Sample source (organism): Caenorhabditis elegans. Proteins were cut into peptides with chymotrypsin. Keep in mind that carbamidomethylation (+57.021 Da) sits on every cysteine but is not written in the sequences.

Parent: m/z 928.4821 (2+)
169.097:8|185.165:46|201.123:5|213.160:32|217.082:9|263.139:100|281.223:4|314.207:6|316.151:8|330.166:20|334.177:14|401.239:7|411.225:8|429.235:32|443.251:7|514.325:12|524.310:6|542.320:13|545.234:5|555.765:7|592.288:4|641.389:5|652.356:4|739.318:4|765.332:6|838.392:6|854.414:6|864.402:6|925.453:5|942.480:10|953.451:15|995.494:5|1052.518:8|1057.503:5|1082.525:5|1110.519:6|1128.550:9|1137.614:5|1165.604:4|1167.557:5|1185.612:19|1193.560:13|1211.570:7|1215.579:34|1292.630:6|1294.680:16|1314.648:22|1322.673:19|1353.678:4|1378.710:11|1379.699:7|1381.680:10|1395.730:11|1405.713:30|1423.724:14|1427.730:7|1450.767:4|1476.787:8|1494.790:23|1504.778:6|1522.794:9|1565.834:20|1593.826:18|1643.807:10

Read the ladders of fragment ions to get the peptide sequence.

The neutral mass of the precursor (m/z 928.4821, 2+) is 1854.950 Da.

y ions, from the C-terminus, starting at water plus a proton (19.018):
y2 263.139: +244.121 = perhaps F + P, or L/I + M (order unknown)
y3 334.177: +71.038 = A
y ion 942.480: +608.303 = a gap that this step does not resolve
y ion 1057.503: +115.023 = D
y ion 1128.550: +71.047 = A
y ion 1215.579: +87.029 = S
y ion 1314.648: +99.069 = V
y ion 1427.730: +113.082 = L/I
y ion 1643.807: +216.077 = perhaps D + T, or E + S (order unknown)
How far from the last y ion to MH+? 212.15 = perhaps L/I + V (order unknown)

For the b series, read from the N-terminus and start from a proton (1.007):
b2 213.160: +212.153 = perhaps L/I + V (order unknown)
b3 314.207: +101.047 = T
b4 429.235: +115.028 = D
b5 542.320: +113.085 = L/I
b6 641.389: +99.069 = V
b ion 1185.612: +544.223 = a gap that this step does not resolve
b ion 1322.673: +137.061 = H
b ion 1423.724: +101.051 = T
b ion 1522.794: +99.070 = V
b ion 1593.826: +71.032 = A
Remaining mass between the last b ion and MH+ - H2O: 244.12 = perhaps F + P, or L/I + M (order unknown)

From b 1185.612, y 942.480 and the neutral mass: 271.13 = perhaps D + R (order unknown)

Putting the steps together: [gap 212.153]TDLVSAD[gap 271.13]HTVA[gap 244.121]. This is not a full sequence. Each L may be isoleucine.

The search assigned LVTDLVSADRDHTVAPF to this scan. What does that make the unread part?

The gap of 212.153 is LV, calculated 212.152.
The gap of 271.13 is RD, calculated 271.128.
The gap of 244.121 is PF, calculated 244.121.
The whole peptide comes to 1854.948 Da, against 1854.950 measured.

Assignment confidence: near certain
Peak labels: 169.097 is internal AP, 185.165 is a2+, 201.123 is internal VT, 213.160 is b2+, 217.082 is internal TD, 263.139 is y2+, 314.207 is b3+, 316.151 is internal VTD, 330.166 is internal TDL, 334.177 is y3+, 401.239 is a4+, 411.225 is b4-H2O+, 429.235 is b4+, 514.325 is a5+, 524.310 is b5-H2O+, 542.320 is b5+, 641.389 is b6+, 925.453 is y8-NH3+, 942.480 is y8+, 1057.503 is y9+, 1128.550 is y10+, 1185.612 is b11+, 1215.579 is y11+, 1294.680 is a12+, 1314.648 is y12+, 1322.673 is b12+, 1395.730 is a13+, 1405.713 is b13-H2O+, 1423.724 is b13+, 1427.730 is y13+, 1494.790 is a14+, 1504.778 is b14-H2O+, 1522.794 is b14+, 1565.834 is a15+, 1593.826 is b15+, 1643.807 is y15+